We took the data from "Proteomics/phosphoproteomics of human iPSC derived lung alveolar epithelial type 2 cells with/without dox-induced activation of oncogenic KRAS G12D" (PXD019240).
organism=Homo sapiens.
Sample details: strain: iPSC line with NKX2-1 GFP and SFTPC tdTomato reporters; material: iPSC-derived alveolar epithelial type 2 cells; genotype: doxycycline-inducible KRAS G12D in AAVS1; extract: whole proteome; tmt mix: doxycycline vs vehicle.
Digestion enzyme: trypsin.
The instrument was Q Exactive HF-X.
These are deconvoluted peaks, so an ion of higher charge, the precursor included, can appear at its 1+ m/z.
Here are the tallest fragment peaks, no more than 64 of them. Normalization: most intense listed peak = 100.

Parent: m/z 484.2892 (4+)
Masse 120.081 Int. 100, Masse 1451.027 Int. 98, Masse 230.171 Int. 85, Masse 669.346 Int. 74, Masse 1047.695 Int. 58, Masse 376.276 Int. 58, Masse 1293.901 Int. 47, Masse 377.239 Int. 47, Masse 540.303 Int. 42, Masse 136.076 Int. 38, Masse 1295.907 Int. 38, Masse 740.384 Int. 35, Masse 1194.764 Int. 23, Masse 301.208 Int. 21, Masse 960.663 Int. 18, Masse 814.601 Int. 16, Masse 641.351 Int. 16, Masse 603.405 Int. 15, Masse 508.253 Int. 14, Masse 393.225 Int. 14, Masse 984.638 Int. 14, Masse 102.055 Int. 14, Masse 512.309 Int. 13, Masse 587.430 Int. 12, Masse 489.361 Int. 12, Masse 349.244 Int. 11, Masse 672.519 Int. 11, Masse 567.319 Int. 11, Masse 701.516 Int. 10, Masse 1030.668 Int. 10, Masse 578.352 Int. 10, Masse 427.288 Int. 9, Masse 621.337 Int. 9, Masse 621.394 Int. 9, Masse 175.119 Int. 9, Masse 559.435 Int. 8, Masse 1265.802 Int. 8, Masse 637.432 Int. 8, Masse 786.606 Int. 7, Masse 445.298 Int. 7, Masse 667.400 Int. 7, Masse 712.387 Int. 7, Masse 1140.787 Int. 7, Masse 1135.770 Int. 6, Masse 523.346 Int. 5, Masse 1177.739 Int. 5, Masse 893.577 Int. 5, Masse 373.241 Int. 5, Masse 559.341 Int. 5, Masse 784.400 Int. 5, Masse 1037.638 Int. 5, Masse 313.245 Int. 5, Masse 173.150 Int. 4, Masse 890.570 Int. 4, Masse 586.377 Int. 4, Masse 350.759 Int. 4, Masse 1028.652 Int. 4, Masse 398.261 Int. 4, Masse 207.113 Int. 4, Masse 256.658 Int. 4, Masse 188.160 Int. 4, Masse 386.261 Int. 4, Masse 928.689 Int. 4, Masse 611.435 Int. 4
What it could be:
1. [TMT6plex]-FYEAFSK[TMT6plex]NLK[TMT6plex] [0.99]
Mods: a TMT 6/10/11-plex tag on the N-terminus, a TMT 6/10/11-plex tag on K7 and a TMT 6/10/11-plex tag on K10
Chemical formula: C84[13C]12H147N16[15N]3O22
Bonds covered: 9 of 9
Source protein: Heat shock protein HSP 90-beta (HSP90AB1, P08238)
Position in protein: 429-438
Order taken from the database: none
Ion assignments:
102.055  imm(E)
120.081  imm(F)
136.076  imm(Y)
230.171  tag ion
349.244  a1+
376.276  y1+
377.239  b1+
427.288  internal SK[TMT6plex]-H2O
445.298  internal SK[TMT6plex]
489.361  y2+
512.309  a2+
540.303  b2+
559.341  internal SK[TMT6plex]N
586.377  y3-NH3+
603.405  y3+
641.351  a3+
669.346  b3+
712.387  a4+
740.384  b4+
960.663  y4+
1030.668  y5-NH3+
1047.695  y5+
1177.739  y6-NH3+
1194.764  y6+
1265.802  y7+